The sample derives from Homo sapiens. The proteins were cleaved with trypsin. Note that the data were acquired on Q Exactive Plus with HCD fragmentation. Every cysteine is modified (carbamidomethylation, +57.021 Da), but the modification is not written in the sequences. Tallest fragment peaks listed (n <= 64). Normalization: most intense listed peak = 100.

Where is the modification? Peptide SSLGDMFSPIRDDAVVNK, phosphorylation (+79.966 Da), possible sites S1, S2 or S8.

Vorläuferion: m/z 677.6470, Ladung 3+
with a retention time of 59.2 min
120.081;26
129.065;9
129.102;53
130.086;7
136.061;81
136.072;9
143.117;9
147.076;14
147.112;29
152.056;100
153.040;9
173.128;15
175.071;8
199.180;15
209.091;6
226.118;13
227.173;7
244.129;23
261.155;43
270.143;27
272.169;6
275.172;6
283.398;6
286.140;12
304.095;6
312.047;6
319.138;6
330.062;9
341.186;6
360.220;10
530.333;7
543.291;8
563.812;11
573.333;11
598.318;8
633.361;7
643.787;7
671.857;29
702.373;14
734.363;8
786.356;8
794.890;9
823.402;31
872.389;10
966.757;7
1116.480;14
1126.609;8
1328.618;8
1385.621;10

Ion(s) b2 at 175.071, y13++ at 786.356 and y15++ at 872.389: match for S8, no match for S2. What is seen for b2 at 175.071, y13++ at 786.356 and y15++ at 872.389 fits S8 and does not fit S1. Result: site S8, SSLGDMFS[Phospho]PIRDDAVVNK.

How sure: high, 99%
Explained peaks: 129.102 = y1-H2O | 261.155 = y2 | 823.402 = y15-H3PO4++ | 671.857 = y12-H3PO4++ | 147.112 = y1 | 270.143 = b3-H2O | 120.081 = immonium F | 244.129 = y2-NH3 | 147.076 = a2 | 286.140 = LGD internal | 563.812 = y10++ | 360.220 = y3 | 872.389 = y15++ | 794.890 = y14-H3PO4++ | 1126.609 = y10 | 175.071 = b2 | 598.318 = y11-H3PO4++ | 786.356 = y13++ | 530.333 = y5 | 130.086 = y1-NH3 | 304.095 = GDM internal